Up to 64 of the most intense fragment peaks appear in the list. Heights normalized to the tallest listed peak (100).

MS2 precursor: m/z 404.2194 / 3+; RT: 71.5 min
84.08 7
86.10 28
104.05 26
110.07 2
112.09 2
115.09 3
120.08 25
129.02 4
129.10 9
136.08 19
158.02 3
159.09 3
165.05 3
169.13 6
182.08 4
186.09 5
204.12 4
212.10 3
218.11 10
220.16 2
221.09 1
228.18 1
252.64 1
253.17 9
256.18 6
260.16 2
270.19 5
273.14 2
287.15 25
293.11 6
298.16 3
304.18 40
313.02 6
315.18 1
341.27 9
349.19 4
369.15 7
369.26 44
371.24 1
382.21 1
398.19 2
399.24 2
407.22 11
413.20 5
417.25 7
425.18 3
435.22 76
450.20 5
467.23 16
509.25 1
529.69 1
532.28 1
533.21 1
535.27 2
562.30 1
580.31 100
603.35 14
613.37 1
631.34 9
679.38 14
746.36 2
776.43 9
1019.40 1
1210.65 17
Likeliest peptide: FRMPVLREY, firm
PTMs: none
Formula: C56H87N15O13S
Theoretical neutral mass: 1209.6328 Da
Explained intensity: 76%
Protein match: Diacylglycerol O-acyltransferase 2 (DGAT2, Q96PD7)
Location: 199-207
Species: Homo sapiens
Order taken from the database: F1-R2, R7-E8
Assigned peaks: 86.10 = immonium L/I; 104.05 = immonium M; 112.09 = immonium R-NH3; 120.08 = immonium F; 136.08 = immonium Y; 182.08 = y(1); 218.11 = b(3)^2; 270.19 = internal LR; 287.15 = b(2)-NH3; 293.11 = y(2)-H2O; 304.18 = b(2); 369.26 = internal VLR; 399.24 = internal LRE; 407.22 = a(3); 435.22 = b(3); 450.20 = y(3)-NH3; 467.23 = y(3); 562.30 = y(4)-H2O; 580.31 = y(4); 603.35 = a(5); 631.34 = b(5); 679.38 = y(5); 776.43 = y(6)

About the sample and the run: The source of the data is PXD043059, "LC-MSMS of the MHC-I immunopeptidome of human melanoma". In terms of species, the sample is from Homo sapiens. Experimental condition: extract: MHC class I immunoprecipitated peptides. The analysis was done without digesting the sample with a protease. MS instrument: orbitrap.